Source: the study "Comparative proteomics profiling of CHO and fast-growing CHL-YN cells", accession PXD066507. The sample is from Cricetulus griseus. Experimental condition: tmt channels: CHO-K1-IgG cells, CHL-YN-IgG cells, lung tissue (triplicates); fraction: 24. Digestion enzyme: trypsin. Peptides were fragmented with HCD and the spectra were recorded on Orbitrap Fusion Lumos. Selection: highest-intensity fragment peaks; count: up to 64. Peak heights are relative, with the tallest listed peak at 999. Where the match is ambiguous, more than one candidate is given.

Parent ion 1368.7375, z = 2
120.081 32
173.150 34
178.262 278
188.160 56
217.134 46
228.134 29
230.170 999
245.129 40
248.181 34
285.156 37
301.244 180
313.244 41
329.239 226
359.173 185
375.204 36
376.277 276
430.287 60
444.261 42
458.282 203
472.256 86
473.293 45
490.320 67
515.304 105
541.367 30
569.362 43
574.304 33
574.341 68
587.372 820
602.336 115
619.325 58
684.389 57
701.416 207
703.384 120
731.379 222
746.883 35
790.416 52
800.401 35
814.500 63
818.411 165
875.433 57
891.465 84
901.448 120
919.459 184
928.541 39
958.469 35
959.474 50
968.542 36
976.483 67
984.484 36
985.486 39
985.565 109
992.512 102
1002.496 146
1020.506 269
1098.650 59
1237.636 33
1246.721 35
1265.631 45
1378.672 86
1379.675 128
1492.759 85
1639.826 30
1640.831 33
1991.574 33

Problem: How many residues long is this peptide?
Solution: 21 residues.

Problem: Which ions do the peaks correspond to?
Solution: y1+ +K[+229.1629] 376.28 | y2+ +N 490.32 | y3+ +P 587.37 | y4+ +N 701.42 | y5+ +L 814.50 | y6+ +N 928.54 | y7+ +G 985.57 | y8+ +I 1098.65 | b1+ +[+229.1629]-V 329.24 | b2+ +E 458.28 | b3+ +G 515.30 | b4+ +S 602.34 | b5+ +E 731.38 | b6+ +S 818.41 | b7+ +T 919.46 | b8+ +T 1020.51 | b11+ +PFN 1378.67 | y2-NH3+ 473.29 | y3-H2O+ 569.36 | y4-NH3+ 684.39 | y7-NH3+ 968.54 | b6-H2O+ 800.40 | b7-H2O+ 901.45 | b8-H2O+ 1002.50 | a1+ 301.24 | a2+ 430.29 | a4+ 574.34 | a5+ 703.38 | a6+ 790.42 | a7+ 891.47 | a8+ 992.51 | internal PF-CO 217.13 | internal NL 228.13 | internal PF 245.13 | internal IGN 285.16 | internal PFN 359.17 | internal FNL 375.20 | internal PFNL 472.26 | internal PFNLF 619.33 | imm(F) 120.08 | cleaved tag 230.17 | b11+ isotope 1379.68

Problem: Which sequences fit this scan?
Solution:
* [+229.1629]-VEGSESTTPFNLFIGNLNPNK[+229.1629]: 99%

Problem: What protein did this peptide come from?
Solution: Nucleolin (Ncl, A0A8C2QPD9), residues 300 to 320; the same sequence is also encoded elsewhere (other genes: 1).

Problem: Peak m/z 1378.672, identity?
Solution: Peak at m/z 1378.672, assigned b11+: the first 11 residues (VEGSESTTPFN), charge 1+.

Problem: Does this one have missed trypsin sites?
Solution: None.

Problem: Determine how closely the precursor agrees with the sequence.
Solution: The calculated m/z equals 1368.7341; accordingly, the error equals +2.5 ppm.